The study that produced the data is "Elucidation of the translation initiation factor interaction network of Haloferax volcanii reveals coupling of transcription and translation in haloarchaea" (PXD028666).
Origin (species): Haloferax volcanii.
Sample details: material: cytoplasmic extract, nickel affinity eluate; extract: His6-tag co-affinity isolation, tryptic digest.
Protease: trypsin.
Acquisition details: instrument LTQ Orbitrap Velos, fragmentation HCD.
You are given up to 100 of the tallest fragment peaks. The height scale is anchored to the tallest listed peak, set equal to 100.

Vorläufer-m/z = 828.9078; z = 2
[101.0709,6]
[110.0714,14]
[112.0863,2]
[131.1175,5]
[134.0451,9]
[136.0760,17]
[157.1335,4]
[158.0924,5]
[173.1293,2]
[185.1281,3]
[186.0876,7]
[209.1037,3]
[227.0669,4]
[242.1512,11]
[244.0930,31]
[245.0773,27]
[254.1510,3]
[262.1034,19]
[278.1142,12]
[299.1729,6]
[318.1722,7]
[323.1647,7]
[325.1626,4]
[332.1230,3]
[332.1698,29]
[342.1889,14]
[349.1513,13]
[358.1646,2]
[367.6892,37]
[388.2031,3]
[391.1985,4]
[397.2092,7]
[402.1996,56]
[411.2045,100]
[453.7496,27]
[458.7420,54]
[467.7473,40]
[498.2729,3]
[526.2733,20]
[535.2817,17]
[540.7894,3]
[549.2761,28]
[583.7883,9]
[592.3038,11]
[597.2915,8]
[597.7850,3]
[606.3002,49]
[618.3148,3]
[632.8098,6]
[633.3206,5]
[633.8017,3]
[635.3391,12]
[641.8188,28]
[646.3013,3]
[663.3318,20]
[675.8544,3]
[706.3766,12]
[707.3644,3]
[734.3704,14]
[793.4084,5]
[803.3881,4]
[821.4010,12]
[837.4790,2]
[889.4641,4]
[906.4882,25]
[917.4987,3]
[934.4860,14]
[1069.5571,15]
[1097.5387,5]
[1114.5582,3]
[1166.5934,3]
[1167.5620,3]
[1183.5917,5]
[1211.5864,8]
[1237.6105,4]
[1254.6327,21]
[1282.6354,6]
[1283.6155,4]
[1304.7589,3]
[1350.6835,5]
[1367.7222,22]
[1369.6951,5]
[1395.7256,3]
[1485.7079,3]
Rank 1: RANPSHASLYNALQD (99%)
Modifications: none | Formula: C70H109N23O24 | Theoretical neutral mass: 1655.8016 Da | Precursor error: -0.3 ppm | Matched intensity: 79% | Bond coverage: 11 of 14 | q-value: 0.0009
Assignments:
101.07,Q immonium
110.07,H immonium
112.09,R-NH3 immonium
134.05,y1
136.08,Y immonium
157.13,internal AL-CO
158.09,internal AN-CO
185.13,internal AL
186.09,internal AN
209.10,internal HA
242.15,internal LQ
244.09,y2-H2O
245.08,y2-NH3
262.10,y2
278.11,internal YN
299.17,internal NAL
325.16,b3-NH3
342.19,b3
349.15,internal YNA
358.16,y3-NH3
367.69,b7^2
391.20,internal LYN
402.20,b8-H2O^2
411.20,b8^2
458.74,b9-H2O^2
467.75,b9^2
526.27,b5
549.28,b10^2
597.29,b11-H2O^2
597.79,b11-NH3^2
606.30,b11^2
632.81,b12-H2O^2
635.34,a6
641.82,b12^2
646.30,b6-NH3
663.33,b6
706.38,a7
734.37,b7
793.41,a8
803.39,b8-H2O
821.40,b8
906.49,a9
934.49,b9
1183.59,a11
1211.59,b11
1254.63,a12
1282.64,b12
1367.72,a13
1395.73,b13